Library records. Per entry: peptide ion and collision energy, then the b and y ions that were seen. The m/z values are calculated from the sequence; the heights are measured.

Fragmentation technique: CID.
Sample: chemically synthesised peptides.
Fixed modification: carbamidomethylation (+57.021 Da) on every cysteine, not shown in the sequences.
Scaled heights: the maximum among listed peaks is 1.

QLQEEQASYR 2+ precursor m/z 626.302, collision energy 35
496.251 | 1.000 <y4>
425.214 | 0.833 <y3>
882.395 | 0.750 <y7>
753.353 | 0.500 <y6>
1010.454 | 0.479 <y8>
338.182 | 0.354 <y2>
562.273 | 0.354 <y9++>
505.731 | 0.292 <y8++>
370.208 | 0.188 <b3>
499.251 | 0.125 <b4>
756.352 | 0.104 <b6>
242.150 | 0.083 <b2>
827.389 | 0.083 <b7>
914.421 | 0.083 <b8>
1077.485 | 0.083 <b9>
377.180 | 0.062 <y6++>

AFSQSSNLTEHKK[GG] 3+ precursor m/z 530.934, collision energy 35
686.844 | 1.000 <y11++>
579.299 | 0.150 <y9++>
643.328 | 0.080 <y10++>
219.113 | 0.070 <b2>
535.783 | 0.020 <y8++>
306.145 | 0.010 <b3>

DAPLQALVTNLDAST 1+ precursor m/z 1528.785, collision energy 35
1409.727 | 1.000 <b14>
1136.631 | 0.910 <b11>
1322.695 | 0.830 <b13>
808.456 | 0.340 <b8>
1342.721 | 0.270 <y13>
1251.658 | 0.250 <b12>
909.504 | 0.220 <b9>
709.388 | 0.090 <b7>
1023.547 | 0.090 <b10>
820.405 | 0.070 <y8>
933.489 | 0.060 <y9>
1132.584 | 0.050 <y11>
1004.526 | 0.040 <y10>
1413.758 | 0.040 <y14>
596.304 | 0.030 <b6>
620.289 | 0.030 <y6>
721.336 | 0.020 <y7>

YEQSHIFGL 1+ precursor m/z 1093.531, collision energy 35
758.347 | 1.000 <b6>
905.415 | 0.640 <b7>
645.263 | 0.250 <b5>
962.437 | 0.220 <b8>
586.335 | 0.060 <y5>
673.367 | 0.040 <y6>
801.425 | 0.040 <y7>
421.172 | 0.030 <b3>
449.276 | 0.020 <y4>
508.204 | 0.010 <b4>

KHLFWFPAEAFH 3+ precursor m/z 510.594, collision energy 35
671.315 | 1.000 <y6>
430.234 | 0.950 <b6++>
336.161 | 0.910 <y6++>
859.461 | 0.390 <b6>
409.695 | 0.250 <y7++>
574.262 | 0.160 <y5>
576.269 | 0.160 <y9++>
712.393 | 0.120 <b5>
478.761 | 0.100 <b7++>
526.314 | 0.100 <b4>
379.245 | 0.070 <b3>
356.700 | 0.060 <b5++>
701.341 | 0.060 <y11++>
503.225 | 0.050 <y4>
818.383 | 0.050 <y7>
374.182 | 0.040 <y3>
687.853 | 0.040 <b11++>
156.077 | 0.030 <y1>
578.801 | 0.030 <b9++>
614.319 | 0.030 <b10++>
266.161 | 0.020 <b2>
632.811 | 0.020 <y10++>
303.145 | 0.010 <y2>

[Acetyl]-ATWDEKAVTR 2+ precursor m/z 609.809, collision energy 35
553.285 | 1.000 <y9++>
818.437 | 0.780 <y7>
502.762 | 0.560 <y8++>
703.410 | 0.500 <y6>
446.272 | 0.450 <y4>
574.367 | 0.400 <y5>
375.235 | 0.180 <y3>
1004.516 | 0.140 <y8>
276.167 | 0.130 <y2>
287.687 | 0.100 <y5++>
409.722 | 0.080 <y7++>
844.384 | 0.070 <b7>
943.452 | 0.060 <b8>
215.103 | 0.040 <b2>
352.208 | 0.040 <y6++>
401.182 | 0.040 <b3>
516.209 | 0.040 <b4>
175.119 | 0.020 <y1>
522.753 | 0.020 <b9++>
645.251 | 0.020 <b5>
1105.564 | 0.020 <y9>
472.230 | 0.010 <b8++>

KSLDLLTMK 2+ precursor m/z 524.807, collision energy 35
920.512 | 1.000 <y8>
605.369 | 0.325 <y5>
833.480 | 0.275 <y7>
444.245 | 0.200 <b4>
902.502 | 0.200 <b8>
379.201 | 0.125 <y3>
720.396 | 0.125 <y6>
492.285 | 0.075 <y4>
670.413 | 0.075 <b6>
771.461 | 0.075 <b7>
278.153 | 0.050 <y2>
460.760 | 0.025 <y8++>

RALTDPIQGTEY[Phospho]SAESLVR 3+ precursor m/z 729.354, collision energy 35
1006.472 | 1.000 <b18++>
895.500 | 0.620 <b8>
767.441 | 0.610 <b7>
710.311 | 0.470 <y12++>
557.304 | 0.440 <b5>
856.880 | 0.410 <b15++>
713.324 | 0.380 <b12++>
956.938 | 0.370 <b17++>
474.303 | 0.330 <y4>
603.346 | 0.320 <y5>
1004.445 | 0.290 <y8>
761.415 | 0.250 <y7>
646.282 | 0.190 <y11++>
654.357 | 0.190 <b6>
900.396 | 0.190 <b16++>
617.771 | 0.170 <y10++>
792.359 | 0.170 <b14++>
274.187 | 0.160 <y2>
591.809 | 0.160 <b11++>
448.253 | 0.150 <b8++>
674.383 | 0.150 <y6>
387.271 | 0.130 <y3>
815.380 | 0.120 <y14++>
527.288 | 0.100 <b10++>
756.840 | 0.100 <b13++>
952.521 | 0.080 <b9>
384.224 | 0.070 <b7++>
567.247 | 0.070 <y9++>
1053.569 | 0.070 <b10>
1133.487 | 0.070 <y9>
327.682 | 0.060 <b6++>
1291.557 | 0.060 <y11>
442.277 | 0.040 <b4>
979.959 | 0.040 <y17++>
341.230 | 0.030 <b3>
476.764 | 0.030 <b9++>
872.893 | 0.030 <y15++>
923.417 | 0.030 <y16++>
381.211 | 0.020 <y7++>
502.726 | 0.020 <y8++>
1015.478 | 0.020 <y18++>
1182.611 | 0.020 <b11>
1234.535 | 0.020 <y10>

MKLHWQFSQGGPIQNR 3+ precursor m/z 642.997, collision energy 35
593.795 | 1.000 <b9++>
627.357 | 1.000 <y5>
741.400 | 0.943 <y7>
529.766 | 0.800 <b8++>
622.306 | 0.714 <b10++>
616.313 | 0.628 <y11++>
510.286 | 0.400 <b4>
684.379 | 0.400 <y6>
834.424 | 0.400 <y14++>
486.250 | 0.343 <b7++>
530.305 | 0.343 <y4>
1058.524 | 0.343 <b8>
289.162 | 0.314 <y2>
552.283 | 0.314 <y10++>
709.352 | 0.314 <y12++>
417.220 | 0.257 <y3>
869.459 | 0.257 <y8>
696.365 | 0.229 <b5>
898.471 | 0.229 <y15++>
478.749 | 0.200 <y9++>
755.885 | 0.200 <b13++>
777.882 | 0.200 <y13++>
435.233 | 0.171 <y8++>
650.816 | 0.171 <b11++>
824.424 | 0.171 <b6>
314.182 | 0.143 <y5++>
876.936 | 0.143 <b15++>
956.491 | 0.143 <y9>
971.492 | 0.143 <b7>
260.143 | 0.114 <b2>
342.693 | 0.114 <y6++>
412.715 | 0.114 <b6++>
699.343 | 0.114 <b12++>
819.914 | 0.114 <b14++>
373.227 | 0.086 <b3>
1186.583 | 0.086 <b9>
187.117 | 0.057 <b3++>
255.646 | 0.057 <b4++>
371.204 | 0.057 <y7++>
1103.559 | 0.057 <y10>
1300.625 | 0.057 <b11>

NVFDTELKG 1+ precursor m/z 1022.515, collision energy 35
819.388 | 1.000 <b7>
706.304 | 0.780 <b6>
547.309 | 0.380 <y5>
809.404 | 0.320 <y7>
577.262 | 0.180 <b5>
662.336 | 0.180 <y6>
476.214 | 0.170 <b4>
361.187 | 0.110 <b3>
317.218 | 0.080 <y3>
446.261 | 0.080 <y4>
947.483 | 0.080 <b8>
908.472 | 0.050 <y8>

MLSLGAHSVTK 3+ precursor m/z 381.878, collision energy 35
450.251 | 1.000 <y9++>
506.793 | 0.540 <y10++>
245.132 | 0.120 <b2>
350.193 | 0.050 <y7++>
406.735 | 0.040 <y8++>
699.378 | 0.030 <y7>
217.634 | 0.020 <y4++>
332.164 | 0.020 <b3>
434.261 | 0.010 <y4>

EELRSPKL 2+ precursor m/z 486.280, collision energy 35
420.732 | 1.000 <b7++>
421.758 | 0.410 <y7++>
600.383 | 0.170 <y5>
840.457 | 0.170 <b7>
713.467 | 0.130 <y6>
357.250 | 0.070 <y3>
712.362 | 0.070 <b6>
260.197 | 0.060 <y2>
372.177 | 0.050 <b3>
615.310 | 0.040 <b5>
444.282 | 0.020 <y4>
842.509 | 0.020 <y7>

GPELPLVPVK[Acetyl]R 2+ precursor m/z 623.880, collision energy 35
850.551 | 1.000 <y7>
541.346 | 0.370 <y4>
706.413 | 0.290 <b7>
397.208 | 0.230 <b4>
284.124 | 0.140 <b3>
595.369 | 0.070 <y10++>
607.345 | 0.070 <b6>
963.635 | 0.070 <y8>
640.414 | 0.060 <y5>
425.779 | 0.040 <y7++>
482.321 | 0.040 <y8++>
494.261 | 0.030 <b5>
753.498 | 0.030 <y6>
1072.640 | 0.030 <b10>
444.293 | 0.020 <y3>
546.842 | 0.010 <y9++>
902.535 | 0.010 <b9>